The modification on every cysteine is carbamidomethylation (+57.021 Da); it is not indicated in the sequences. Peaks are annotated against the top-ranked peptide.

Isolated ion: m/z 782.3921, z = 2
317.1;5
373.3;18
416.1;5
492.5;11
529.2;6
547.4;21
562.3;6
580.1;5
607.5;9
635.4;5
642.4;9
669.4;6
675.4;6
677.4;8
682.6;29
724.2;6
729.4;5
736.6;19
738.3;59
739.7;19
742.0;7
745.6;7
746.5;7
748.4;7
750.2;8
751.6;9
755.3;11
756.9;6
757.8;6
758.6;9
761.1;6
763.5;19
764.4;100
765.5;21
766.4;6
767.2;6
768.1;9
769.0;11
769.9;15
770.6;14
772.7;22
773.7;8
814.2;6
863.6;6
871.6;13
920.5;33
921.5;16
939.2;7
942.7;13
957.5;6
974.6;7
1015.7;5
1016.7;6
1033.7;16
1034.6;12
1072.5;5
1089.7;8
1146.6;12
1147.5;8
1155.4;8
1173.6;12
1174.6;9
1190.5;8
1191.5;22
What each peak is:
| m/z | ion |
|---|---|
| 492.5 | y4 |
| 607.5 | y5 |
| 675.4 | b7-H2O |
| 770.6 | y6 |
| 871.6 | y7 |
| 942.7 | y8 |
| 957.5 | b9 |
| 1072.5 | b10 |
| 1089.7 | y9 |
| 1190.5 | y10 |
Putative peptide: NTASTFATYDLPTR(+6.02)
Confidence: probable, 90%
PTMs: a heavy SILAC label on R14 | Elemental formula: C62[13C]6H104N18O24 | Mass error: +1.6 ppm | Intensity explained: 12% | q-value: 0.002 | Protein: Cell wall integrity and stress response component 2 (WSC2, P53832) | Protein positions: 401-414 | Organism: Saccharomyces cerevisiae

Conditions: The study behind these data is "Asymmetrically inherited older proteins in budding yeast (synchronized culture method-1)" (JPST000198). Organism of origin: Saccharomyces cerevisiae. Conditions of this sample: material: mother cells; treatment: alpha-factor synchronization; time: one cell cycle after G1 release; fraction: fraction 8. Protease used: trypsin. The mass spectrometer used for acquisition was LTQ Orbitrap. Fragments were measured at unit resolution, so match them within 0.5 m/z.